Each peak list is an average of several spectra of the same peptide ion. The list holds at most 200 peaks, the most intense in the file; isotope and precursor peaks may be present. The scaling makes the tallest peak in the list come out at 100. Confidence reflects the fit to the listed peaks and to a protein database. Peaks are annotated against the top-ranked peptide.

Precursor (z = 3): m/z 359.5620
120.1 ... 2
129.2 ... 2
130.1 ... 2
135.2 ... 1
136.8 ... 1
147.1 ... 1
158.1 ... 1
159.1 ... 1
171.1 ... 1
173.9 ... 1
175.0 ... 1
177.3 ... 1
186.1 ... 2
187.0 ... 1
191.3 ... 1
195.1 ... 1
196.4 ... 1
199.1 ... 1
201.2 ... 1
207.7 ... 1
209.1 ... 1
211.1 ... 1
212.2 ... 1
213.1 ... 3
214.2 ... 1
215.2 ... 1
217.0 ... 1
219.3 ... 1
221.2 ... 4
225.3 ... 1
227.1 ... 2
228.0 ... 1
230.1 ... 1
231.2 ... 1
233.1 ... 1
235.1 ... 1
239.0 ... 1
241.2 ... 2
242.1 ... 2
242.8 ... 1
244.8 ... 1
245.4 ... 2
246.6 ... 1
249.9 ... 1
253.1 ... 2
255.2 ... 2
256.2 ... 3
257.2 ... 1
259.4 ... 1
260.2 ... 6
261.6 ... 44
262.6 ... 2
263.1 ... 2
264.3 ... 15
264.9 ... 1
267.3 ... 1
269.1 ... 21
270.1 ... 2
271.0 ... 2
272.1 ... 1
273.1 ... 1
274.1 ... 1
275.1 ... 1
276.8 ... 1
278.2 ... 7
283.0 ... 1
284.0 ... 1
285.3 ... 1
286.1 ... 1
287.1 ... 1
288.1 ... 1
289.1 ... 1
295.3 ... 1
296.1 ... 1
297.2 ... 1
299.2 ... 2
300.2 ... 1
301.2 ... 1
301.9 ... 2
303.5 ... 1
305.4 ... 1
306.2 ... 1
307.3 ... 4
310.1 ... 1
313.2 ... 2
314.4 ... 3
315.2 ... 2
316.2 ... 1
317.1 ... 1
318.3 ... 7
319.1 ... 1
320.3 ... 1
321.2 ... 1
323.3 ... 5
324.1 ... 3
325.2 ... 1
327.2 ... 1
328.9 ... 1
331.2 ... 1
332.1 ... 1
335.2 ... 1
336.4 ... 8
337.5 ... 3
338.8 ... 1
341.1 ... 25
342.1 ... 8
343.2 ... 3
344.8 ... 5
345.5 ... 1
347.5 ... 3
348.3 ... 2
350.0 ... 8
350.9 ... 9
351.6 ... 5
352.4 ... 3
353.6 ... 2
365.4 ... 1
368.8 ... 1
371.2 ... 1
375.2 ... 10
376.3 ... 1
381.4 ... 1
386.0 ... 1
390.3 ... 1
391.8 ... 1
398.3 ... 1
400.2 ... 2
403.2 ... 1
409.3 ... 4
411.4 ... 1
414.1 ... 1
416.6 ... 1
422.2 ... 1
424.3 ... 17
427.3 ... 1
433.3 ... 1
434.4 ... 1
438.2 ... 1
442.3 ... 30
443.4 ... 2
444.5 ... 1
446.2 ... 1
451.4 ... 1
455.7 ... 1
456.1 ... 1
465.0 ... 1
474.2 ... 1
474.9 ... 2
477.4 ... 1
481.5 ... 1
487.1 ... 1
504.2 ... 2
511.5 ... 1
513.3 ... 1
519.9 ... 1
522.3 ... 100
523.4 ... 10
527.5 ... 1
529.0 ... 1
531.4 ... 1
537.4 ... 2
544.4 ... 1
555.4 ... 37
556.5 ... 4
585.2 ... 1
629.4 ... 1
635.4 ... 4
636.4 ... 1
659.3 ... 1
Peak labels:
y2 +LK	260.2
y3 +D	375.2
y4 +F	522.3
y4²⁺	261.6
y5 +I	635.4
y5²⁺	318.3
b4	442.3
b5 +I	555.4
b5²⁺	278.2
b7²⁺ +FD	409.3
b3-H2O	323.3
b4-H2O	424.3
b5-H2O²⁺	269.1
imm(F)	120.1
y3+i	376.3
b4+i	443.4
y4+i	523.4
b5+i	556.5
y5+i	636.4
Assignment: KVITIFDLK (near certain, 99%)
Formula: C52H89N11O13; Bond coverage: 4 of 8; Protein: Uncharacterized protein C1711.08 (SPBC1711.08, Q9P782); Species: Schizosaccharomyces pombe

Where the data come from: The sample material stems from Schizosaccharomyces pombe. Ion dissociation was performed by CID. Fragments were measured at unit resolution, so match them within 0.5 m/z.